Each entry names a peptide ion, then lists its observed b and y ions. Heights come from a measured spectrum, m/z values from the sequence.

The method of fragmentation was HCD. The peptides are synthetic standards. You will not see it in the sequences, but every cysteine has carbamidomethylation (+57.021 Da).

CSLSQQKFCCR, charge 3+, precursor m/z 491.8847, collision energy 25
[175.119, 3] (y1+),
[248.070, 21] (b2+),
[321.628, 3] (y4++),
[335.150, 1] (y2+),
[361.154, 7] (b3+),
[385.675, 7] (y5++),
[448.186, 3] (b4+),
[449.705, 8] (y6++),
[495.180, 14] (y3+),
[513.734, 10] (y7++),
[557.250, 97] (y8++),
[576.245, 1] (b5+),
[613.792, 100] (y9++),
[642.249, 25] (y4+),
[657.308, 67] (y10++),
[704.303, 1] (b6+),
[770.344, 8] (y5+),
[898.402, 4] (y6+)

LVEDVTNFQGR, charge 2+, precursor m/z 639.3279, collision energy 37
[175.119, 21] (y1+),
[213.160, 77] (b2+),
[232.140, 26] (y2+),
[342.202, 6] (b3+),
[360.199, 20] (y3+),
[411.217, 3] (y7++),
[457.229, 14] (b4+),
[507.267, 31] (y4+),
[621.310, 40] (y5+),
[722.358, 100] (y6+),
[821.426, 64] (y7+),
[918.457, 2] (b8+),
[936.453, 56] (y8+),
[1065.496, 98] (y9+),
[1164.564, 9] (y10+)

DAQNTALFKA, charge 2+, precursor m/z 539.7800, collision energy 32
[187.071, 71] (b2+),
[218.150, 100] (y2+),
[315.130, 25] (b3+),
[365.218, 68] (y3+),
[429.173, 10] (b4+),
[446.748, 10] (y8++),
[478.302, 49] (y4+),
[549.340, 36] (y5+),
[601.258, 6] (b6+),
[650.387, 36] (y6+),
[764.430, 98] (y7+),
[892.489, 30] (y8+)

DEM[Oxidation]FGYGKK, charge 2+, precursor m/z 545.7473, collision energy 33
[147.113, 35] (y1+),
[245.077, 57] (b2+),
[275.208, 13] (y2+),
[332.229, 33] (y3+),
[350.195, 5] (y6++),
[392.112, 38] (b3+),
[423.713, 23] (y7++),
[488.234, 8] (y8++),
[495.293, 21] (y4+),
[539.181, 2] (b4+),
[552.314, 84] (y5+),
[596.202, 3] (b5+),
[699.382, 100] (y6+),
[846.418, 40] (y7+),
[975.460, 1] (y8+)